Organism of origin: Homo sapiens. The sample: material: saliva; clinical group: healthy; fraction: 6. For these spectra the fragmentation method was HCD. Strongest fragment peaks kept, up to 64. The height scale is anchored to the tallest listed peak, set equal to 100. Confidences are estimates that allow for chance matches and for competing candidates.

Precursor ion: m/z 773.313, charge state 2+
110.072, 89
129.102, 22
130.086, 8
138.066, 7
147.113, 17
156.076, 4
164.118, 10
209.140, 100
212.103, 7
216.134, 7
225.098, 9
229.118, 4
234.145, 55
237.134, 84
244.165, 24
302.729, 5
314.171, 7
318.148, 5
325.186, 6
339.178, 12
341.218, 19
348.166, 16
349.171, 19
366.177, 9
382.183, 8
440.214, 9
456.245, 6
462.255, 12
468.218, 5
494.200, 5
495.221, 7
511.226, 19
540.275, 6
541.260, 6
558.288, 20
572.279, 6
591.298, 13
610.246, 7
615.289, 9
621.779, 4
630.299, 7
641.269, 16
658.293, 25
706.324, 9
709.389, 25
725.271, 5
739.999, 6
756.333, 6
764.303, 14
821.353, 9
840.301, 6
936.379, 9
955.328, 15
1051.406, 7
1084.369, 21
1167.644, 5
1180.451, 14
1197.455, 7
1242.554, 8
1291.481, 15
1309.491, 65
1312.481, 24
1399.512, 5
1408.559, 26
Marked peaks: 147.11: y1, 234.15: y2, 349.17: y3, 462.26: y4, 591.30: y5, 706.32: y6, 821.35: y7, 936.38: y8, 1051.41: y9, 1180.45: y10, 1309.49: y11, 1408.56: y12, 237.13: b2, 366.18: b3, 495.22: b4, 610.25: b5, 725.27: b6, 840.30: b7, 955.33: b8, 1084.37: b9, 1197.46: b10, 1312.48: b11, 1399.51: b12, 129.10: y1-H2O, 130.09: y1-NH3, 216.13: y2-H2O, 1291.48: y11-H2O, 348.17: b3-H2O, 209.14: a2, 764.30: precursor-H2O++, 229.12: int VE, 110.07: Imm-H
Possible peptides:
1. HVEEDDDDELDSK: almost certain
Modified residues: none; Formula: C61H92N16O31; Theoretical neutral mass: 1544.6114 Da; Bonds covered: 12 of 12; Protein's organism: Homo sapiens; Precursor neutral mass: 1544.611 Da; Residues the ladder does not order: none